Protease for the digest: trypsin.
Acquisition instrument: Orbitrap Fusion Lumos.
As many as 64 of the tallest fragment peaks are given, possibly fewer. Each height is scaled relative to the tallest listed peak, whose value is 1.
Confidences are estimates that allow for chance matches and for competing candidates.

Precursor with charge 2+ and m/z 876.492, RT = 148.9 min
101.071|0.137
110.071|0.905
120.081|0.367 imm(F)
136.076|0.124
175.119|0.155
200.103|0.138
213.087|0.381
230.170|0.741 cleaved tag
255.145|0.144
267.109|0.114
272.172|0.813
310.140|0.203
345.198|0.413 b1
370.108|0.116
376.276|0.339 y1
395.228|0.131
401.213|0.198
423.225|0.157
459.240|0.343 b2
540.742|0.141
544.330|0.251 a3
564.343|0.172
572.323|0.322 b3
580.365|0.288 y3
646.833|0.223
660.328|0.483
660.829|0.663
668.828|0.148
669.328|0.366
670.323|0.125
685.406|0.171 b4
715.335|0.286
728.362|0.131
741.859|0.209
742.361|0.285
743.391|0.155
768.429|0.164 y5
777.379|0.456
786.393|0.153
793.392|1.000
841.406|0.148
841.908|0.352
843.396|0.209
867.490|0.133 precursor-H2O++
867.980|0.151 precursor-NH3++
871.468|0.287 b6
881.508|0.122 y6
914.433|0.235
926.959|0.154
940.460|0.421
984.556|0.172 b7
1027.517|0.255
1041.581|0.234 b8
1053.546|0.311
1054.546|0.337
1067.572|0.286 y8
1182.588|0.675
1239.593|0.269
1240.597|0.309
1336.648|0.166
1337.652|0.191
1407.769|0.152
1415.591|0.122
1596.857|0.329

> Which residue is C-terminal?
It is lysine (K).

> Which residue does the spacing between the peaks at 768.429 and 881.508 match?
The spacing comes out at 113.079. That corresponds to leucine or isoleucine (L/I), residue mass 113.084.

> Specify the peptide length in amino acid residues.
12 residues.

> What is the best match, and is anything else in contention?
- [TMT6plex]-DNLLGELGMGFK[TMT6plex] (confidence 0.99)

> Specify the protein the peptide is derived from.
short-chain acyl-CoA dehydrogenase (ACADS, A0ABI7YVI9), residues 279 to 290.

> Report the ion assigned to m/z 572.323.
m/z 572.323 is due to b3, that is, the first 3 residues (DNL), charge 1+.

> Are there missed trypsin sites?
None present.